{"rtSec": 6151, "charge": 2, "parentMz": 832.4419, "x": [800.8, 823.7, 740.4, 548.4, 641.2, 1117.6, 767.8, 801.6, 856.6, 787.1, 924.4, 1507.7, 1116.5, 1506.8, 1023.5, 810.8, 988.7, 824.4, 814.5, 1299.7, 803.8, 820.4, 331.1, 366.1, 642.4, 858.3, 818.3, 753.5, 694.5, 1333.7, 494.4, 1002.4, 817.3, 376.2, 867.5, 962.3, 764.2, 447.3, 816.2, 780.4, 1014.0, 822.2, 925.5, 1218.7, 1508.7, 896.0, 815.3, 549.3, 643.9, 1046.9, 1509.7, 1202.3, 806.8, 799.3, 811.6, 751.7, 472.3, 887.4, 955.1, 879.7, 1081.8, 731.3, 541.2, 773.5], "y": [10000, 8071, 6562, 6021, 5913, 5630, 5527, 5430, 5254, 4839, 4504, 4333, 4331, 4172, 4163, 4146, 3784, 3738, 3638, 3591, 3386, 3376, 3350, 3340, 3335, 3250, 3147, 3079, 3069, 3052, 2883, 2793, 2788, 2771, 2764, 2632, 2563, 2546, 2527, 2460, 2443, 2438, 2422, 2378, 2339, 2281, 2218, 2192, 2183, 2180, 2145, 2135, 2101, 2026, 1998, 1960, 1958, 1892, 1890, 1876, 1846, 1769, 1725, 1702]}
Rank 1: [TMT6plex]-TYFVC[Carbamidomethyl]TDTAK[TMT6plex] - near certain, 99%
PTMs: a TMT 6/10/11-plex tag on the N-terminus, carbamidomethylation on C5 and a TMT 6/10/11-plex tag on K10 | Calculated mass: 1662.8693 Da | Matched intensity: 28% | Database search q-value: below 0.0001 | Measured neutral mass: 1662.869 Da
Annotated peaks:
ion	m/z
b_1	331.1
y_1	376.2
y_2	447.3
b_2	494.4
y_3	548.4
y_3 iso1	549.3
b_3	641.2
b_4	740.4
precursor-H2O²⁺	823.7
y_6	924.4
y_6 iso1	925.5
y_7	1023.5
b_7	1116.5
y_9	1333.7

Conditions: This sample is of Homo sapiens origin. Enzyme used for proteolysis: trypsin. MS2 spectra: CID, acquired on Orbitrap Fusion. Fragments were measured at unit resolution, so match them within 0.5 m/z.